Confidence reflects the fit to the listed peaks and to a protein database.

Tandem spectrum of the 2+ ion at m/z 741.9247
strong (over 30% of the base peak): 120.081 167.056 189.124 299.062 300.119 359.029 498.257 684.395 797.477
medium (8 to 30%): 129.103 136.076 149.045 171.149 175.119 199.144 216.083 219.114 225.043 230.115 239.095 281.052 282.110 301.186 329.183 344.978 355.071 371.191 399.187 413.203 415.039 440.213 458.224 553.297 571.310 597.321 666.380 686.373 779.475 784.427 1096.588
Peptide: TAGVEIILPSDVVVA 99%
Modified residues: none | Molecular formula: C67H115N15O22 | Calculated mass: 1481.8341 Da | Mass error: +0.5 ppm | Matched intensity: 48% | Bonds covered: 8 of 14 | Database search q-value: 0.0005 | Protein: Phosphoglycerate kinase (Esi_0151_0005, D8LFP9) | Location: 303-317 | Measured neutral mass: 1481.835 Da | Cleavage: one end was not made by the enzyme | Order taken from the database: T1-G3, P9-D11, V14-A15
Fragment matches:
y2: 189.124
y7: 686.373
b3: 230.115
b4: 329.183
b5: 458.224
b6: 571.310
b7: 684.395
b8: 797.477
b11: 1096.588
b5-H2O: 440.213
b6-H2O: 553.297
b7-H2O: 666.380
b8-H2O: 779.475
a4: 301.186
internal-PSD-H2O: 282.110
internal-PSD: 300.119
internal-PSDV: 399.187
internal-LPSD: 413.203
internal-PSDVV: 498.257
internal-PSDVVV: 597.321

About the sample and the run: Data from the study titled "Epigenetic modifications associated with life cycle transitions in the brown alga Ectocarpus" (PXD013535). Source species: Ectocarpus siliculosus. Recorded for this sample: strain: Ec32; material: histones from isolated nuclei; extract: acid-extracted histones, SDS-PAGE gel band, protease digest. Protein digestion was performed with trypsin. The fragmentation method was HCD, and the measurements were made on Q Exactive HF-X.